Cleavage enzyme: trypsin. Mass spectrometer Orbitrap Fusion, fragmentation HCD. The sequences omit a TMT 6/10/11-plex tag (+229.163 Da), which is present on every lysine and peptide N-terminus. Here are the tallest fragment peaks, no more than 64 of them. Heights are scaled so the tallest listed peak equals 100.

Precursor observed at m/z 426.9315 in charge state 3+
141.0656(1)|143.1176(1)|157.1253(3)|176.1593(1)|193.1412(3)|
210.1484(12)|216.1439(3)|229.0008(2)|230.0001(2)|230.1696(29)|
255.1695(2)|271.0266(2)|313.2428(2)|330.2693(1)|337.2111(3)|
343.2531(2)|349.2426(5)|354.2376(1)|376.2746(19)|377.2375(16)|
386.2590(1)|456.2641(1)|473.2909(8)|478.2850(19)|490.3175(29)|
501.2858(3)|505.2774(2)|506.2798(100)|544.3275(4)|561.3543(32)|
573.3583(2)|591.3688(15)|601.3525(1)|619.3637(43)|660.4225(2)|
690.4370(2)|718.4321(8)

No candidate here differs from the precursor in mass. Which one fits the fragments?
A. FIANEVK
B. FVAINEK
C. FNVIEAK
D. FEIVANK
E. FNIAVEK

Answer: D
How many b and y ions does each candidate match? 5 for A, 4 for B, 2 for C, 8 for D and 2 for E.

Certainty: high, 98%
Matched peaks: 506.2798 is b2, 619.3637 is b3, 561.3543 is y3, 230.1696 is cleaved tag, 490.3175 is y2, 478.2850 is a2, 376.2746 is y1, 377.2375 is b1, 591.3688 is a3, 473.2909 is y2-NH3, 718.4321 is b4, 349.2426 is a1, 544.3275 is y3-NH3, 660.4225 is y4, 690.4370 is a4, 601.3525 is b3-H2O